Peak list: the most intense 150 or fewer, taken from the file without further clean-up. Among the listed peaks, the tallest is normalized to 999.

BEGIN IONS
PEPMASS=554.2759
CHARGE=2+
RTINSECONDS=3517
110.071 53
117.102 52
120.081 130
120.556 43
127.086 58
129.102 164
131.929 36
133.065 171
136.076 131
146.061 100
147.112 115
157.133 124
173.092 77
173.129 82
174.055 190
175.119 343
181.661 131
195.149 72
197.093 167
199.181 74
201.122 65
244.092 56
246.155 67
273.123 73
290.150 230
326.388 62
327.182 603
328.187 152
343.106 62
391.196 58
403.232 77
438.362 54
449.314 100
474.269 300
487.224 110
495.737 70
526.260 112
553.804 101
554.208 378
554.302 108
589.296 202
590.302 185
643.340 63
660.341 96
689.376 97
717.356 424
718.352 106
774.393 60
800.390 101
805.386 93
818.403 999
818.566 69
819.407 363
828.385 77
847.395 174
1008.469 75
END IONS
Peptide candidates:
- VW[Trp->Kynurenin]TGADALDR, 90%
Modified residues: oxidation to kynurenine on W2
Calculated mass: 1106.5356 Da
Cleavages seen: 9 of 9
Stretches of unproven order: none
Annotation: 175.12 [y1], 403.23 [y3], 474.27 [y4], 589.30 [y5], 660.34 [y6], 717.36 [y7], 1008.47 [y9], 290.15 [b2], 391.20 [b3], 818.40 [b8], 273.12 [y2-NH3], 495.74 [y9-H2O++], 800.39 [b8-H2O], 244.09 [internal GAD], 819.41 [b8 M+1]

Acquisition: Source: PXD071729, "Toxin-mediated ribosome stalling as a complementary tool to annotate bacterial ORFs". Source organism: Mycobacterium tuberculosis H37Rv. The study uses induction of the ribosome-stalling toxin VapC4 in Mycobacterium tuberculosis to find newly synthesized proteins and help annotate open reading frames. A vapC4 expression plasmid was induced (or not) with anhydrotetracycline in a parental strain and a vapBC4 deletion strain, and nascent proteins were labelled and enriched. The digestion used trypsin. MS instrument: Orbitrap Eclipse.